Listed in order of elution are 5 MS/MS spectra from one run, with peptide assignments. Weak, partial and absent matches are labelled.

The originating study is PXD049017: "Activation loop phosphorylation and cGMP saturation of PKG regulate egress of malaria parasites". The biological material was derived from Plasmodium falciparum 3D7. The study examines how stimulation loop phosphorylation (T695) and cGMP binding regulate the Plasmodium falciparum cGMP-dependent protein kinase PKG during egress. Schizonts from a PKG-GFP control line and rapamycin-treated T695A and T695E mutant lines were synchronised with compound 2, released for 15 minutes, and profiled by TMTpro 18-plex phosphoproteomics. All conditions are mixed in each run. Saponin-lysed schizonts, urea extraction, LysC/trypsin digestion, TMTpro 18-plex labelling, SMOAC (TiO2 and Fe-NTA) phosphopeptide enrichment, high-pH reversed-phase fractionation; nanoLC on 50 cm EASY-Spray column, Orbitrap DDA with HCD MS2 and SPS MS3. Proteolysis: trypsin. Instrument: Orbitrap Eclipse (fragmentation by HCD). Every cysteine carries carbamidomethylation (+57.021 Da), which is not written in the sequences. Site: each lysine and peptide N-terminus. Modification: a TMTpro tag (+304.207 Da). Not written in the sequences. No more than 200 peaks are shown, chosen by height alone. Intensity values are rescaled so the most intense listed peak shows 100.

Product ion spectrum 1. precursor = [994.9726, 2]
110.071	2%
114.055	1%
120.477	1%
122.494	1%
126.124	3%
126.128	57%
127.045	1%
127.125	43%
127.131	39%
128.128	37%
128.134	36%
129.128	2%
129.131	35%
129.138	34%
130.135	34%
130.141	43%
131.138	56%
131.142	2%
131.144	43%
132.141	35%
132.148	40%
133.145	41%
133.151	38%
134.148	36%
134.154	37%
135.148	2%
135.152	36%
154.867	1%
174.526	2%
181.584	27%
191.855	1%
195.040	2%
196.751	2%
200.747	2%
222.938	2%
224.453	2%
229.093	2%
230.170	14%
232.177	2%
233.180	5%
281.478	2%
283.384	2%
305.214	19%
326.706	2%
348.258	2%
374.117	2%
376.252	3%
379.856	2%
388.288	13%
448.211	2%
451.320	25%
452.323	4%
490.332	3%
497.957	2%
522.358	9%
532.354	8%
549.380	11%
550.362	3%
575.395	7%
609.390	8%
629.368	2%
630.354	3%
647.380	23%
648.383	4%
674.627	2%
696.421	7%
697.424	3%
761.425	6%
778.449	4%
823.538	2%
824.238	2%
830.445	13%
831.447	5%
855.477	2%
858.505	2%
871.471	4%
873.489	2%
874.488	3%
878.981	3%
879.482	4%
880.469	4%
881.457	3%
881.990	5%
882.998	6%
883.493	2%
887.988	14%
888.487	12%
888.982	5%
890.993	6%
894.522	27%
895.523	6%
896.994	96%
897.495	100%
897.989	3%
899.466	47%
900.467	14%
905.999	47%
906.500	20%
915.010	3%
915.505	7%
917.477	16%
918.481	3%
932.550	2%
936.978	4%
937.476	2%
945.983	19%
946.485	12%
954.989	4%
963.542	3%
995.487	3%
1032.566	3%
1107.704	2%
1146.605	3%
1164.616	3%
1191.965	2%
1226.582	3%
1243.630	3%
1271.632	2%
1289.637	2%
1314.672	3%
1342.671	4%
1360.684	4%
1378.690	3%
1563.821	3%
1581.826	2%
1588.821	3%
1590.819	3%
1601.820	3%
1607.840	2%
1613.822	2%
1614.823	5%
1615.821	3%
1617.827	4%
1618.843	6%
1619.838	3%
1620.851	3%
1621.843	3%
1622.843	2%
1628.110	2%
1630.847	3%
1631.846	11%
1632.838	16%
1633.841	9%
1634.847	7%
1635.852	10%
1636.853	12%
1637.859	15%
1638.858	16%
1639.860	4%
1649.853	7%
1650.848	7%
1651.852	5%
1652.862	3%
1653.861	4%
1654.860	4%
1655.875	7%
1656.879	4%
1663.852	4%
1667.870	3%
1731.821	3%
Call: ARDGGS[+79.9663]S[+79.9663]PTSSAK 85%; ARDGGS[+79.9663]SPT[+79.9663]SSAK 10%
These differ only in where the modification sits.
Calculated monoisotopic mass: 1987.9262 Da | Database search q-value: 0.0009 | Neutral mass: 1987.931 Da
Peaks accounted for for the first candidate: reporter ion at 126.124, reporter ion at 126.128, reporter ion at 127.125, reporter ion at 127.131, reporter ion at 128.128, reporter ion at 128.134, reporter ion at 129.128, reporter ion at 129.131, reporter ion at 129.138, reporter ion at 130.135, reporter ion at 130.141, reporter ion at 131.138, reporter ion at 131.142, reporter ion at 131.144, reporter ion at 132.141, reporter ion at 132.148, reporter ion at 133.145, reporter ion at 133.151, reporter ion at 134.148, reporter ion at 134.154, reporter ion at 135.148, reporter ion at 135.152, intact tag at 305.214, a1 at 348.258, b1 at 376.252, y1 at 451.320, y1 13C at 452.323, y2 at 522.358, b2 at 532.354, y3 at 609.390, b3-H2O at 629.368, b3-NH3 at 630.354, b3 at 647.380, b3 13C at 648.383, y4 at 696.421, y4 13C at 697.424, b5 at 761.425, b6-H3PO4 at 830.445, b6-H3PO4 13C at 831.447, y6 at 894.522, y6 13C at 895.523, p-H3PO4++ at 945.983, p-H3PO4++ 13C at 946.485, y7-H3PO4 at 963.542

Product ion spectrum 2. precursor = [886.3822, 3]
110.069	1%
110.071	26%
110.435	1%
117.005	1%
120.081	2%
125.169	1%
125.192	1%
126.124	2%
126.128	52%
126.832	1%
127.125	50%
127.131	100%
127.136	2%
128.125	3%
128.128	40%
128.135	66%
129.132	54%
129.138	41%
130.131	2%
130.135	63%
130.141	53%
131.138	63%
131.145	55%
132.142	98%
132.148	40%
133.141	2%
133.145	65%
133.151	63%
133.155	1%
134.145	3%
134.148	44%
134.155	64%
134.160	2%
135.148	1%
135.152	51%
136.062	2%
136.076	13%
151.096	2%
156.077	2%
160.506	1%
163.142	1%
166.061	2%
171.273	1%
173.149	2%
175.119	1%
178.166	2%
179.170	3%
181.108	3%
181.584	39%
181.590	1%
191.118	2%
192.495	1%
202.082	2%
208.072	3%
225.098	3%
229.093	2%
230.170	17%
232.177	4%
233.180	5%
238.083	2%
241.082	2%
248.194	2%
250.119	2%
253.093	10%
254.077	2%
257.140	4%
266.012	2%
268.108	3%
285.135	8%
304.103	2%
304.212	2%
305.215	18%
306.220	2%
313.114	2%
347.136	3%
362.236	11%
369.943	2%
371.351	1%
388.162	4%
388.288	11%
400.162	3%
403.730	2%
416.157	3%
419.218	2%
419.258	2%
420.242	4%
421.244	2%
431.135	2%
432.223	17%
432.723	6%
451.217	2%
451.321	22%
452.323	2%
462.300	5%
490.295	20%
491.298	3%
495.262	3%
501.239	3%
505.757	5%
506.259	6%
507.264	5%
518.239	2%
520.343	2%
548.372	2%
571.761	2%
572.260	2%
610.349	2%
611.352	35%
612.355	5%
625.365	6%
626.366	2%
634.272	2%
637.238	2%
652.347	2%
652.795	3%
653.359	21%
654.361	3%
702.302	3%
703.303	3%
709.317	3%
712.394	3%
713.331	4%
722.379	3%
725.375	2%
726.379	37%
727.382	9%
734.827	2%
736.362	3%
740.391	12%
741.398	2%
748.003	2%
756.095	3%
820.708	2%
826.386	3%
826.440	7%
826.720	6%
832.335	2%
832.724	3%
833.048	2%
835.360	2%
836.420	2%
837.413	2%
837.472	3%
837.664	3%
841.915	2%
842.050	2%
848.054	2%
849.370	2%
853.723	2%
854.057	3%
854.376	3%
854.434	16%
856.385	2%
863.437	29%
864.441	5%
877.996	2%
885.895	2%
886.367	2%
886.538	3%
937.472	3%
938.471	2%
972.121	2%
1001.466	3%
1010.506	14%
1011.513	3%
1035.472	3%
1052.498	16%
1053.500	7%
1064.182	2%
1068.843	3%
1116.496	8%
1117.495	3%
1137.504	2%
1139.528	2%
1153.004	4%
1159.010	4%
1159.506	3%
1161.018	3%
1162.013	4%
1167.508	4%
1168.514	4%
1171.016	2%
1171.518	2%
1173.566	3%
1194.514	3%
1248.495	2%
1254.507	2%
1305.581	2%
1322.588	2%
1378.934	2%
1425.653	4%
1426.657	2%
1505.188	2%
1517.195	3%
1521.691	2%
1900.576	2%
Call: GQYSNM[+15.9949]DS[+79.9663]SNYFHDCK 50%; GQYSNM[+15.9949]DSS[+79.9663]NYFHDCK 45%
These differ only in where the modification sits.
Neutral mass: 2656.125 Da
Peaks accounted for for the first candidate: imm(H) at 110.071, imm(F) at 120.081, reporter ion at 126.124, reporter ion at 126.128, reporter ion at 127.125, reporter ion at 127.131, reporter ion at 127.136, reporter ion at 128.125, reporter ion at 128.128, reporter ion at 128.135, reporter ion at 129.132, reporter ion at 129.138, reporter ion at 130.131, reporter ion at 130.135, reporter ion at 130.141, reporter ion at 131.138, reporter ion at 131.145, reporter ion at 132.142, reporter ion at 132.148, reporter ion at 133.141, reporter ion at 133.145, reporter ion at 133.151, reporter ion at 133.155, reporter ion at 134.145, reporter ion at 134.148, reporter ion at 134.155, reporter ion at 134.160, reporter ion at 135.148, reporter ion at 135.152, imm(Y) at 136.076, SN internal at 202.082, HD-CO internal at 225.098, HD internal at 253.093, FH-CO internal at 257.140, FH internal at 285.135, intact tag at 305.215, intact tag 13C at 306.220, b1 at 362.236, FHD internal at 400.162, y4++ at 432.223, y4++ 13C at 432.723, y1 at 451.321, y1 13C at 452.323, a2 at 462.300, b2 at 490.295, b2 13C at 491.298, y5++ at 505.757, y5++ 13C at 506.259, y2 at 611.352, y2 13C at 612.355, a3 at 625.365, a3 13C at 626.366, b3 at 653.359, b3 13C at 654.361, a4 at 712.394, b4-H2O at 722.379, y3 at 726.379, y3 13C at 727.382, b4 at 740.391, b4 13C at 741.398, a5 at 826.440, b5-H2O at 836.420, b5-NH3 at 837.413, p-H3PO4+++ at 853.723, p-H3PO4+++ 13C at 854.057, b5 at 854.434, y4 at 863.437, y4 13C at 864.441, b6-CH4SO at 937.472, b6-CH4SO 13C at 938.471, b6 at 1001.466, y5 at 1010.506, y5 13C at 1011.513, b7-CH4SO at 1052.498, b7-CH4SO 13C at 1053.500, b7 at 1116.496, b7 13C at 1117.495, y6 at 1173.566

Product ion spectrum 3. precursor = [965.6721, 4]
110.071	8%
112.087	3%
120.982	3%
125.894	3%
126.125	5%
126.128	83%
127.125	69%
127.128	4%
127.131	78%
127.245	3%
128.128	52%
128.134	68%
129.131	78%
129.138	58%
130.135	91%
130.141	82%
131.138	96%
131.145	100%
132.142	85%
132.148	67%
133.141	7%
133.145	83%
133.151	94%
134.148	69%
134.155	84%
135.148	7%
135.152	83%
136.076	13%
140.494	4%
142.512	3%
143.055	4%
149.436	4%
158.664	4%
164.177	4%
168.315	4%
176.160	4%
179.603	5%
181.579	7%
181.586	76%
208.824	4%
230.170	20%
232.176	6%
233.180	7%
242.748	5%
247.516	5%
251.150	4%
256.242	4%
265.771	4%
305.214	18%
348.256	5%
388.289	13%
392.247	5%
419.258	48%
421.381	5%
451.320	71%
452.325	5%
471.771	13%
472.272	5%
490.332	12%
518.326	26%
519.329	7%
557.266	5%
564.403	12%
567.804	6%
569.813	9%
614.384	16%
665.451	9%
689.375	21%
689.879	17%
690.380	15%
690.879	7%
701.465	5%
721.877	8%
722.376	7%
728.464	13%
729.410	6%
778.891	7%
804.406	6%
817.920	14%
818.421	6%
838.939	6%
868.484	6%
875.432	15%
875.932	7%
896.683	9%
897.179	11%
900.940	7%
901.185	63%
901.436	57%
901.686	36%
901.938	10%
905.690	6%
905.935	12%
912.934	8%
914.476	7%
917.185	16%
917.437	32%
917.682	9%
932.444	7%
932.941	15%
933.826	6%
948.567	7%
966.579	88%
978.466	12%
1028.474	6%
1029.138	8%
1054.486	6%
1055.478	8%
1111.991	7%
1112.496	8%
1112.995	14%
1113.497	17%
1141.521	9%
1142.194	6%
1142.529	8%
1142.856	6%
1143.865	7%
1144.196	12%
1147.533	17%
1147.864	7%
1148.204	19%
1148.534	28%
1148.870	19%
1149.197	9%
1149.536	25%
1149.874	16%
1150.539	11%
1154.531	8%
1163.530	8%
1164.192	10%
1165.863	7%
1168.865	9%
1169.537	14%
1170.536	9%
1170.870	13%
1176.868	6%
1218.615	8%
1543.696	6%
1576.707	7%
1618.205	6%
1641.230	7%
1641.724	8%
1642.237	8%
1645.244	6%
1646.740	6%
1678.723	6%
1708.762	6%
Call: NVPLYNERNNDDDEDDGIS[+79.9663]S[+79.9663]TM[+15.9949]RDYK 45%; NVPLYNERNNDDDEDDGISS[+79.9663]T[+79.9663]M[+15.9949]RDYK 25%; NVPLYNERNNDDDEDDGIS[+79.9663]ST[+79.9663]M[+15.9949]RDYK 15%
These differ only in where the modification sits.
Neutral mass: 3858.659 Da
Peaks accounted for for the first candidate: imm(R-NH3) at 112.087, reporter ion at 126.125, reporter ion at 126.128, reporter ion at 127.125, reporter ion at 127.128, reporter ion at 127.131, reporter ion at 128.128, reporter ion at 128.134, reporter ion at 129.131, reporter ion at 129.138, reporter ion at 130.135, reporter ion at 130.141, reporter ion at 131.138, reporter ion at 131.145, reporter ion at 132.142, reporter ion at 132.148, reporter ion at 133.141, reporter ion at 133.145, reporter ion at 133.151, reporter ion at 134.148, reporter ion at 134.155, reporter ion at 135.148, reporter ion at 135.152, imm(Y) at 136.076, intact tag at 305.214, b1 at 419.258, y1 at 451.320, y1 13C at 452.325, a2 at 490.332, b2 at 518.326, b2 13C at 519.329, y2 at 614.384, b4 at 728.464, y3 at 729.410, y4-NH3 at 868.484, b13++ at 932.444, b13++ 13C at 932.941, b15++ at 1054.486, b16++ at 1111.991, b16++ 13C at 1112.496, b16++ 13C2 at 1112.995, b16++ 13C3 at 1113.497

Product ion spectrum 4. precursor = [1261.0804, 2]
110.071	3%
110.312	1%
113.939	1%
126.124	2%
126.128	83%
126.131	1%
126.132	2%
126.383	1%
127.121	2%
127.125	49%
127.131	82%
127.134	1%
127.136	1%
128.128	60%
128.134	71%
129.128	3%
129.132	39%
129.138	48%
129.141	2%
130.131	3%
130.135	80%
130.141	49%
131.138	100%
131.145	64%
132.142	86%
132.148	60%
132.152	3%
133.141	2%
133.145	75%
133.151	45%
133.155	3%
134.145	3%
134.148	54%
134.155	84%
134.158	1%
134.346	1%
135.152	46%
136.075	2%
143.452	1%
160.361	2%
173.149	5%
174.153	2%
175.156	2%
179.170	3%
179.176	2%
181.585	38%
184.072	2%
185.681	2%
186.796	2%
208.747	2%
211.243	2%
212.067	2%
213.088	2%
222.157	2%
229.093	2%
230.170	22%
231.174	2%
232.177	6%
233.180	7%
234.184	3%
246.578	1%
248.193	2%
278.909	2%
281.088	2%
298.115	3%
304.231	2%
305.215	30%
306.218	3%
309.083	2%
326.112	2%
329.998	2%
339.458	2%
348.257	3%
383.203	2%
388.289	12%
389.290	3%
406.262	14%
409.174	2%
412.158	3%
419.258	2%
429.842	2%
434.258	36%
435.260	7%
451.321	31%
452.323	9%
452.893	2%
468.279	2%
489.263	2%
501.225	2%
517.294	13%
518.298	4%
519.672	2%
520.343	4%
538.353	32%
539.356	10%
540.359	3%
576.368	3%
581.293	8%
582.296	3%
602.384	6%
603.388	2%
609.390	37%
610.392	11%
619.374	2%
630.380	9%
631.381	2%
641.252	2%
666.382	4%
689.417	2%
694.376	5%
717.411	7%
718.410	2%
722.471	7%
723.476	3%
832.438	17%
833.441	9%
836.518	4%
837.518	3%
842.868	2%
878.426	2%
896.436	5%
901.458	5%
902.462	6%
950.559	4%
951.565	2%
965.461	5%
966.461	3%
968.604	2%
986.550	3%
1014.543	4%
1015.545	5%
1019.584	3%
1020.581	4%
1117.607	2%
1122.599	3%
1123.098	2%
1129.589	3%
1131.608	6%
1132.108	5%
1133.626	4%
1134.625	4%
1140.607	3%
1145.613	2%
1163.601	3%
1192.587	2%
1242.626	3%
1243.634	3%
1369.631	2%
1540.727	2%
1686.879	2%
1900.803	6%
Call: EM[+15.9949]LSDS[+79.9663]LNNS[+79.9663]NNIASK 98%
Calculated monoisotopic mass: 2520.1465 Da | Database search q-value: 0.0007 | Neutral mass: 2520.146 Da
Peaks accounted for: reporter ion at 126.124, reporter ion at 126.128, reporter ion at 126.131, reporter ion at 126.132, reporter ion at 127.121, reporter ion at 127.125, reporter ion at 127.131, reporter ion at 127.134, reporter ion at 127.136, reporter ion at 128.128, reporter ion at 128.134, reporter ion at 129.128, reporter ion at 129.132, reporter ion at 129.138, reporter ion at 129.141, reporter ion at 130.131, reporter ion at 130.135, reporter ion at 130.141, reporter ion at 131.138, reporter ion at 131.145, reporter ion at 132.142, reporter ion at 132.148, reporter ion at 132.152, reporter ion at 133.141, reporter ion at 133.145, reporter ion at 133.151, reporter ion at 133.155, reporter ion at 134.145, reporter ion at 134.148, reporter ion at 134.155, reporter ion at 134.158, reporter ion at 135.152, intact tag at 305.215, intact tag 13C at 306.218, a1 at 406.262, b1 at 434.258, b1 13C at 435.260, y1 at 451.321, y1 13C at 452.323, b2-CH4SO at 517.294, b2-CH4SO 13C at 518.298, y2-H2O at 520.343, y2 at 538.353, y2 13C at 539.356, y2 13C2 at 540.359, b2 at 581.293, b2 13C at 582.296, y3 at 609.390, y3 13C at 610.392, b3-CH4SO at 630.380, b3-CH4SO 13C at 631.381, a3 at 666.382, b3 at 694.376, b4-CH4SO at 717.411, b4-CH4SO 13C at 718.410, y4 at 722.471, y4 13C at 723.476, b5-CH4SO at 832.438, b5-CH4SO 13C at 833.441, y5 at 836.518, y5 13C at 837.518, b5-H2O at 878.426, b5 at 896.436, y6 at 950.559, y6 13C at 951.565, b6-H3PO4 at 965.461, b6-H3PO4 13C at 966.461, y7-H3PO4 at 1019.584, y8-H3PO4 at 1133.626, y8-H3PO4 13C at 1134.625, b8-H3PO4 at 1192.587

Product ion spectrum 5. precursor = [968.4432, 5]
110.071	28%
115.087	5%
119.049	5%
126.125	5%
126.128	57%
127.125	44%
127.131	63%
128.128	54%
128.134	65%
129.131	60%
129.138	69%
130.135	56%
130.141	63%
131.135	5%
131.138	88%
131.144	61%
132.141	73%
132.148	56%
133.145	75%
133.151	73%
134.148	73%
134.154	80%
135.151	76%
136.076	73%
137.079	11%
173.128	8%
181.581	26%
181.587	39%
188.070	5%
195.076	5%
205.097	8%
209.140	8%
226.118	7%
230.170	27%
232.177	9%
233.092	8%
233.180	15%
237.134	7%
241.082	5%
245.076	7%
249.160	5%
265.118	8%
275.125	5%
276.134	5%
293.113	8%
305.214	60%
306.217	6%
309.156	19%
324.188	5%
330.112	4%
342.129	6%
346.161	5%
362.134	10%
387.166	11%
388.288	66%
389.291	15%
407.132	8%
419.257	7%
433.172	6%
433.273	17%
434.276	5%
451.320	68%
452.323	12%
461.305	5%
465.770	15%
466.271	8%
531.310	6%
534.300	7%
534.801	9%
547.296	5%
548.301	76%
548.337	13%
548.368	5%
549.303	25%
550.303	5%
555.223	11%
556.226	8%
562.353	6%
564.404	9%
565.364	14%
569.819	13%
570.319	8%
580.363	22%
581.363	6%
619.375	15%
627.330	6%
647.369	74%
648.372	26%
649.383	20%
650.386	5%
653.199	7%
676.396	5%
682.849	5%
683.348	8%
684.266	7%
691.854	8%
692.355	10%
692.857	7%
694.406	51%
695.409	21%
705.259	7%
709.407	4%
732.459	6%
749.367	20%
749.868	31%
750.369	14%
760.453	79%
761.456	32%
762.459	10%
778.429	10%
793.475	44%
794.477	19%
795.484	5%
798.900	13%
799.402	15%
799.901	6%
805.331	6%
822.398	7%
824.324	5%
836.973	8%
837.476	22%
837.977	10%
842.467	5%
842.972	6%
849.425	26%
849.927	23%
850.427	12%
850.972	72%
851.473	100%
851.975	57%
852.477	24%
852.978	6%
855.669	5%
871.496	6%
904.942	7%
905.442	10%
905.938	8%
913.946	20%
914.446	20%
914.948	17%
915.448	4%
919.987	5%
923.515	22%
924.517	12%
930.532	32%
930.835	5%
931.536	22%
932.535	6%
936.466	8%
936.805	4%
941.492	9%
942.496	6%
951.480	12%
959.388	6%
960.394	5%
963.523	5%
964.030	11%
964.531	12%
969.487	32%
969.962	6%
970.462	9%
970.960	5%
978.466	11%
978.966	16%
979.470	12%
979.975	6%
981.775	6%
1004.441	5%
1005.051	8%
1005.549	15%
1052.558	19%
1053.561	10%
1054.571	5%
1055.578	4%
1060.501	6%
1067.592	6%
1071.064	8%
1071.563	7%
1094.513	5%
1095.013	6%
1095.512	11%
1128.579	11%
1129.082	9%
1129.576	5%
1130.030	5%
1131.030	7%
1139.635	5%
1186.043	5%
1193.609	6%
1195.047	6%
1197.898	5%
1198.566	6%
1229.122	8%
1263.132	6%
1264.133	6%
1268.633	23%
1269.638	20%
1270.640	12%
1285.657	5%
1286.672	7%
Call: QDVLYETDKPQT[+79.9663]MDEAS[+79.9663]YEETVDEDAHHVNEK 85%; QDVLYETDKPQT[+79.9663]MDEASY[+79.9663]EETVDEDAHHVNEK 5%; QDVLYETDKPQTMDEAS[+79.9663]Y[+79.9663]EETVDEDAHHVNEK 5%
These differ only in where the modification sits.
Calculated monoisotopic mass: 4837.1813 Da | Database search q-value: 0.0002 | Neutral mass: 4837.180 Da
Peaks accounted for for the first candidate: imm(H) at 110.071, reporter ion at 126.125, reporter ion at 126.128, reporter ion at 127.125, reporter ion at 127.131, reporter ion at 128.128, reporter ion at 128.134, reporter ion at 129.131, reporter ion at 129.138, reporter ion at 130.135, reporter ion at 130.141, reporter ion at 131.135, reporter ion at 131.138, reporter ion at 131.144, reporter ion at 132.141, reporter ion at 132.148, reporter ion at 133.145, reporter ion at 133.151, reporter ion at 134.148, reporter ion at 134.154, reporter ion at 135.151, imm(Y) at 136.076, imm(Y) 13C at 137.079, HV-CO internal at 209.140, PQ internal at 226.118, HV internal at 237.134, DE internal at 245.076, YE-CO internal at 265.118, HH internal at 275.125, YE internal at 293.113, intact tag at 305.214, intact tag 13C at 306.217, AHH internal at 346.161, PQT[+79.9663] internal at 407.132, b1 at 433.273, b1 13C at 434.276, y1 at 451.320, y1 13C at 452.323, y5++ at 465.770, y5++ 13C at 466.271, y6++ at 534.300, y6++ 13C at 534.801, b2 at 548.301, DK internal at 548.337, b2 13C at 549.303, b2 13C2 at 550.303, y2-H2O at 562.353, y7++ at 569.819, y7++ 13C at 570.319, y2 at 580.363, y2 13C at 581.363, a3 at 619.375, y8++ at 627.330, b3 at 647.369, b3 13C at 648.372, TDK internal at 649.383, TDK internal 13C at 650.386, PQT[+79.9663]MD internal at 653.199, y3-H2O at 676.396, y9-H2O++ at 682.849, y9-H2O++ 13C at 683.348, y9++ at 691.854, y9++ 13C at 692.355, y9++ 13C2 at 692.857, y3 at 694.406, y3 13C at 695.409, a4 at 732.459, y10++ at 749.367, y10++ 13C at 749.868, y10++ 13C2 at 750.369, b4 at 760.453, b4 13C at 761.456, b4 13C2 at 762.459, ETDK internal at 778.429, y4 at 793.475, y4 13C at 794.477, y4 13C2 at 795.484, y11++ at 798.900, y11++ 13C at 799.402, y11++ 13C2 at 799.901, b9-NH3++ at 842.467, b9-NH3++ 13C at 842.972, y12++ at 849.425, y12++ 13C at 849.927, y12++ 13C2 at 850.427, b9++ at 850.972, b9++ 13C at 851.473, b9++ 13C2 at 851.975, b9++ 13C3 at 852.477, y13-H2O++ at 904.942, y13-H2O++ 13C at 905.442, y13-H2O++ 13C2 at 905.938, y13++ at 913.946, y13++ 13C at 914.446, y13++ 13C2 at 914.948, y13++ 13C3 at 915.448, b5 at 923.515, b5 13C at 924.517, y5 at 930.532, y5 13C at 931.536, y5 13C2 at 932.535, b11++ at 963.523, b11++ 13C at 964.030, b11++ 13C2 at 964.531, y14++ at 978.466, y14++ 13C at 978.966, y14++ 13C2 at 979.470, y14++ 13C3 at 979.975, b12-H3PO4++ at 1005.051, b12-H3PO4++ 13C at 1005.549, b6 at 1052.558, b6 13C at 1053.561, b6 13C2 at 1054.571, b6 13C3 at 1055.578, y6 at 1067.592, y16-H3PO4++ at 1094.513, y16-H3PO4++ 13C at 1095.013, y16-H3PO4++ 13C2 at 1095.512, y17-H3PO4++ at 1130.030, b8 at 1268.633, b8 13C at 1269.638, b8 13C2 at 1270.640